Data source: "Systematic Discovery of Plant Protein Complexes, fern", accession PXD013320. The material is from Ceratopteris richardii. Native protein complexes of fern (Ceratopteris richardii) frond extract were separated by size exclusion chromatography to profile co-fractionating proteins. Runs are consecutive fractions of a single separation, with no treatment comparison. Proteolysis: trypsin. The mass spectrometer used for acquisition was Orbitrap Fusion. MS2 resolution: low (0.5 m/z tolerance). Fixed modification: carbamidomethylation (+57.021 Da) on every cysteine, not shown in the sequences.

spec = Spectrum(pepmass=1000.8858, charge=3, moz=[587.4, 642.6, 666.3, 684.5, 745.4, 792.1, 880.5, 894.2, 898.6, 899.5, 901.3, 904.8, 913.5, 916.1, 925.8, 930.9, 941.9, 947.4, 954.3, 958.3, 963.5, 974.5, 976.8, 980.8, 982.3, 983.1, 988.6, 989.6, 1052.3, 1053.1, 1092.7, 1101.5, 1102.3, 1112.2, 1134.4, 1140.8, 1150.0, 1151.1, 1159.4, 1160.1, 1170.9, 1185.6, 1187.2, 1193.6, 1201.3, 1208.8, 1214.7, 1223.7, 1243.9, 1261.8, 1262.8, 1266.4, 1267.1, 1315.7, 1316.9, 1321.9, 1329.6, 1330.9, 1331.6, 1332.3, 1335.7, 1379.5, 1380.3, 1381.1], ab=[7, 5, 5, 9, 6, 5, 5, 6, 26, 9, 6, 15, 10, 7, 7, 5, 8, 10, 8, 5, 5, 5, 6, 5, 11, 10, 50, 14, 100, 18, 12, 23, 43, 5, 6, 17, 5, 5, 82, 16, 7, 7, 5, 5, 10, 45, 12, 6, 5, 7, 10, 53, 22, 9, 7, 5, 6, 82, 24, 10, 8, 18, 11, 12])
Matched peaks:
988.6: y9
1214.7: y11
1315.7: y12
904.8: y18++
954.3: y19++
1052.3: y21++
1159.4: y23++
1208.8: y24++
1266.4: y25++
1330.9: y26++
1380.3: y27++
684.5: b7
898.6: b9
1193.6: b12
894.2: b19++
1112.2: b23++
1185.6: b24++
1379.5: b28++
1092.7: y22-H2O++
666.3: b7-H2O
880.5: b9-H2O
1101.5: y10 or y22++
899.5: b9 iso1
989.6: y9 iso1
1316.9: y12 iso1
Peptide call: GLAVEDVDVPVVGGHAGITILPLFSQATPK
Reliability: high, 99%
Mods: none; Molecular formula: C137H222N34O41; Mass error: +0.8 ppm; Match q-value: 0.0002; Protein match: Malate dehydrogenase (KP509_16G039200, A0A8T2SYX5); Location: 180-209; Residues whose order the peaks leave open: G1-A3, D8-V9, P10-V11, G13-I18, P22-L23, S25-T28, P29-K30